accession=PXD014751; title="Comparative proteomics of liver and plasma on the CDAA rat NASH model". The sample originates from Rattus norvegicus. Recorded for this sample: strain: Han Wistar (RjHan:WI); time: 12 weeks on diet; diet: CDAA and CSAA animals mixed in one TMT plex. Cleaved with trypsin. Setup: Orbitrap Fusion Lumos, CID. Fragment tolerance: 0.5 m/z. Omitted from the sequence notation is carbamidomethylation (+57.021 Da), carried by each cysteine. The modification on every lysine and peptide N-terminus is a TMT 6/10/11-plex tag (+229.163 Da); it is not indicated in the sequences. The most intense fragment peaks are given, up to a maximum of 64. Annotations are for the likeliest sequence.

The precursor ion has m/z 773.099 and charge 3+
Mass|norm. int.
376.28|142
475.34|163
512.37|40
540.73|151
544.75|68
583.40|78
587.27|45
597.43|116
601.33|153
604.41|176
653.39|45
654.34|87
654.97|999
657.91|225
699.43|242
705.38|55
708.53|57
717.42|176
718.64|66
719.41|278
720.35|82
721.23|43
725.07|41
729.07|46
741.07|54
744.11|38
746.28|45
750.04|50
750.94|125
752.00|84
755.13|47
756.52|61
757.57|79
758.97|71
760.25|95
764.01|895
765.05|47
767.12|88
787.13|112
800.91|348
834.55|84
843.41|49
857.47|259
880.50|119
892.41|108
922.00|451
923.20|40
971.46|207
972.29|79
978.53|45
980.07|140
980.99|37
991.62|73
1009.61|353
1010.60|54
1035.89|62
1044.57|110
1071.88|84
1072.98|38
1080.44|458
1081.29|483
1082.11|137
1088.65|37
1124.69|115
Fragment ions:
376.28 → y_1
475.34 → y_2
604.41 → y_3
717.42 → y_4
880.50 → y_5
1009.61 → y_6
1124.69 → y_7
980.07 → y_13^2
512.37 → b_5^2
540.73 → b_6^2
597.43 → b_7^2
654.97 → b_8^2
719.41 → b_9^2
800.91 → b_10^2
857.47 → b_11^2
922.00 → b_12^2
699.43 → y_4-H2O
991.62 → y_6-H2O
767.12 → p-H2O^3
1010.60 → y_6 iso1
Proposed peptide: EGSKYGIDEYLEVK [confident, 99%]
Formula: C97[13C]12H172N19[15N]3O32
Monoisotopic mass: 2316.2822 Da
Bond coverage: 10 of 13
Organism: Rattus norvegicus
Order not fixed by the main ion series: G2-Y5